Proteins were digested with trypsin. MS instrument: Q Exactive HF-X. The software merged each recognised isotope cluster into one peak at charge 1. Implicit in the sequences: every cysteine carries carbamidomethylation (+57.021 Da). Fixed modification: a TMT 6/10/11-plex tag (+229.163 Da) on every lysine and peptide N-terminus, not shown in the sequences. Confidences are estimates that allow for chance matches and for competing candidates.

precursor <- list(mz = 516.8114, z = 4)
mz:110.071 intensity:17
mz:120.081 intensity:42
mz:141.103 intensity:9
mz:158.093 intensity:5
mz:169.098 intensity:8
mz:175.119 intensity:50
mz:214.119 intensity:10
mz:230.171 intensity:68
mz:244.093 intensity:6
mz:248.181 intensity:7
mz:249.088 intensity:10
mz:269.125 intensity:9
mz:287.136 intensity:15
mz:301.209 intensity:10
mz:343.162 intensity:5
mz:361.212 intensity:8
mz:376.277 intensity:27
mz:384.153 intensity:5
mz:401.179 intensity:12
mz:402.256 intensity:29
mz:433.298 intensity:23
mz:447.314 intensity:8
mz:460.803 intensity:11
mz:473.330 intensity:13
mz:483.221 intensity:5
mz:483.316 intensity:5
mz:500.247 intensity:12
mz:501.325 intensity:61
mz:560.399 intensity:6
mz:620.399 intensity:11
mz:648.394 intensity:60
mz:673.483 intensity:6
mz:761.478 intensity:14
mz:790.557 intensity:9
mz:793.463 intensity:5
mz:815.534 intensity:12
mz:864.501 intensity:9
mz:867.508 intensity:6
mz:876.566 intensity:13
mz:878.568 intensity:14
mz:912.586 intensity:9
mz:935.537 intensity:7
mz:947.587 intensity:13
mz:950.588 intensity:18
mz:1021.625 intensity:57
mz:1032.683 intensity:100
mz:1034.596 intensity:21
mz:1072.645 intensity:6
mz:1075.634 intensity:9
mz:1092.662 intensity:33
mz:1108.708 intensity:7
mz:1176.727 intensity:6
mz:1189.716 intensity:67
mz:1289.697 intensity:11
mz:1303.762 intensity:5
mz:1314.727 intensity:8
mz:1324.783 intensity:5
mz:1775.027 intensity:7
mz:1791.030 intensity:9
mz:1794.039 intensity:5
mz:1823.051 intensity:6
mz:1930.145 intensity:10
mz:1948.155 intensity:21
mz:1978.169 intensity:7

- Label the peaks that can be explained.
  120.081 imm. F; 141.103 internal PA-28; 169.098 internal PA; 230.171 whole tag; 301.209 b1; 376.277 y1; 402.256 b2; 433.298 y2; 473.330 a3; 483.316 b3-18; 501.325 b3; 620.399 a4; 648.394 b4; 761.478 b5; 790.557 y3; 950.588 y4; 1021.625 y5; 1075.634 y6-17; 1092.662 y6; 1189.716 y7; 1303.762 y8

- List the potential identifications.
  * ATVFLNPAACKGK (firm)

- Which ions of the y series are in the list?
  y1, y2, y3, y4, y5, y6, y7 and y8.

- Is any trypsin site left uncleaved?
  missed=1; after K11.

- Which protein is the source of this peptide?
  Acylglycerol kinase, mitochondrial (AGK, Q53H12), residues 63 to 75.